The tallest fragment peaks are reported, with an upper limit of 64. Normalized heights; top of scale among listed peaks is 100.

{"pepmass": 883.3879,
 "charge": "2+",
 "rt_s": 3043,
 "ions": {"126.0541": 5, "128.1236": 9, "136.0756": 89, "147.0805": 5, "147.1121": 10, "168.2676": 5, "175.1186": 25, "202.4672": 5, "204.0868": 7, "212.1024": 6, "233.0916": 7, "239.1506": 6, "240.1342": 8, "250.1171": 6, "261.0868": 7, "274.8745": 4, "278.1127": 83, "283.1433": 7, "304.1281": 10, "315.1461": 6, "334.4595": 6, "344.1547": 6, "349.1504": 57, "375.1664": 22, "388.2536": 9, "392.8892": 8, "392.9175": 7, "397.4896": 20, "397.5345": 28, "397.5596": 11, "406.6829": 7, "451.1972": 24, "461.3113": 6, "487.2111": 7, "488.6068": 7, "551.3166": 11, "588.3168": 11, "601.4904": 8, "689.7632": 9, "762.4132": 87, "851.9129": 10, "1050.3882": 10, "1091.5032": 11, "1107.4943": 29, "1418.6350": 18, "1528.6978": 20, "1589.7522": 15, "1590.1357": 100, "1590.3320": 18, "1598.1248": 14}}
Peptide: YNAFYDDDPNYIQK (high)
Explained intensity: 46%
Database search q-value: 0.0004
Taxon: Schistosoma mansoni
Precursor neutral mass: 1764.761 Da
Residues whose order the peaks leave open: Y1-N2, F4-Y5, P9-N10, I12-Q13
Fragment assignments: y(1) at 147.1121, y(3) at 388.2536, y(4) at 551.3166, y(6) at 762.4132, y(9) at 1107.4943, b(2) at 278.1127, b(3) at 349.1504, b(2)-NH3 at 261.0868, a(2) at 250.1171, internal PN at 212.1024, internal PNY at 375.1664, imm. Y at 136.0756

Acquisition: The material is from Schistosoma mansoni. Proteins were cut into peptides with trypsin. Tandem mass spectra were obtained on Q Exactive HF.